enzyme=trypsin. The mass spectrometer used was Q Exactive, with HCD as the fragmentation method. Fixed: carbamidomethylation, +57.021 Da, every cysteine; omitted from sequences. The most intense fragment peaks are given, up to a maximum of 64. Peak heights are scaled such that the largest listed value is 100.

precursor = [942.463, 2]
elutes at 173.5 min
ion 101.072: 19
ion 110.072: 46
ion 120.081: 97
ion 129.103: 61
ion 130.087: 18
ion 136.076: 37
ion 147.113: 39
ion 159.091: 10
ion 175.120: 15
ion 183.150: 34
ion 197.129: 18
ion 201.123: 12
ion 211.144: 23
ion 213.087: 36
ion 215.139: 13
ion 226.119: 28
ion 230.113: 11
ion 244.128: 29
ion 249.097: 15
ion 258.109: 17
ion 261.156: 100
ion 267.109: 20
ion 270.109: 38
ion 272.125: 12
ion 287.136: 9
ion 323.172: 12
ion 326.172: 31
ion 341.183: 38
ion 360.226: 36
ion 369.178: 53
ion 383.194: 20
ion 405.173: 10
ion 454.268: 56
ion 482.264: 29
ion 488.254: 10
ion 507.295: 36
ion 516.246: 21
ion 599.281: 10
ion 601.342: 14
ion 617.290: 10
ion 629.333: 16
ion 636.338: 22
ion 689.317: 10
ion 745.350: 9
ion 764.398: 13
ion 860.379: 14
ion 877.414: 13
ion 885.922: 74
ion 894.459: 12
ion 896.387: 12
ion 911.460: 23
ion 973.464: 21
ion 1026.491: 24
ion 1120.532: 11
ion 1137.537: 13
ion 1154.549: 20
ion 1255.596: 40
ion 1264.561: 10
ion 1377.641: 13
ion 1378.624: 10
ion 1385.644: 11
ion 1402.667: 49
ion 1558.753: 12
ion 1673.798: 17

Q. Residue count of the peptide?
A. Residue count: 16.

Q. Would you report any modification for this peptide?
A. Yes. Modification(s): deamidation on N3.

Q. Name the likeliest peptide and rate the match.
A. LPN[+0.9840]GVFTQDFQEFVNK 99%

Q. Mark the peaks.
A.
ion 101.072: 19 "imm. Q"
ion 110.072: 46 "n/a"
ion 120.081: 97 "imm. F"
ion 129.103: 61 "y1-H2O"
ion 130.087: 18 "y1-NH3"
ion 136.076: 37 "n/a"
ion 147.113: 39 "y1"
ion 159.091: 10 "n/a"
ion 175.120: 15 "n/a"
ion 183.150: 34 "a2"
ion 197.129: 18 "n/a"
ion 201.123: 12 "n/a"
ion 211.144: 23 "b2"
ion 213.087: 36 "int(PN[+0.9840])"
ion 215.139: 13 "n/a"
ion 226.119: 28 "n/a"
ion 230.113: 11 "int(TQ)"
ion 244.128: 29 "y2-NH3"
ion 249.097: 15 "n/a"
ion 258.109: 17 "int(QE)"
ion 261.156: 100 "y2"
ion 267.109: 20 "n/a"
ion 270.109: 38 "int(PN[+0.9840]G)"
ion 272.125: 12 "int(N[+0.9840]GV)"
ion 287.136: 9 "n/a"
ion 323.172: 12 "n/a"
ion 326.172: 31 "b3"
ion 341.183: 38 "n/a"
ion 360.226: 36 "y3"
ion 369.178: 53 "int(PN[+0.9840]GV)"
ion 383.194: 20 "b4"
ion 405.173: 10 "n/a"
ion 454.268: 56 "a5"
ion 482.264: 29 "b5"
ion 488.254: 10 "n/a"
ion 507.295: 36 "y4"
ion 516.246: 21 "int(PN[+0.9840]GVF)"
ion 599.281: 10 "n/a"
ion 601.342: 14 "n/a"
ion 617.290: 10 "n/a"
ion 629.333: 16 "b6"
ion 636.338: 22 "y5"
ion 689.317: 10 "n/a"
ion 745.350: 9 "n/a"
ion 764.398: 13 "y6"
ion 860.379: 14 "n/a"
ion 877.414: 13 "y15-NH3++"
ion 885.922: 74 "y15++"
ion 894.459: 12 "n/a"
ion 896.387: 12 "n/a"
ion 911.460: 23 "y7"
ion 973.464: 21 "b9"
ion 1026.491: 24 "y8"
ion 1120.532: 11 "b10"
ion 1137.537: 13 "y9-NH3"
ion 1154.549: 20 "y9"
ion 1255.596: 40 "y10"
ion 1264.561: 10 "n/a"
ion 1377.641: 13 "b12"
ion 1378.624: 10 "n/a"
ion 1385.644: 11 "y11-NH3"
ion 1402.667: 49 "y11"
ion 1558.753: 12 "y13"
ion 1673.798: 17 "y14"

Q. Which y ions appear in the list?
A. y1, y2, y3, y4, y5, y6, y7, y8, y9, y10, y11, y13, y14 and y15.

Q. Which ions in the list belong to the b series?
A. b2, b3, b4, b5, b6, b9, b10 and b12.

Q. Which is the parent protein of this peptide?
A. Dual specificity mitogen-activated protein kinase kinase 2 (MAP2K2, Q90891, Gallus gallus), residues 331 to 346 (shared; other genes: 7).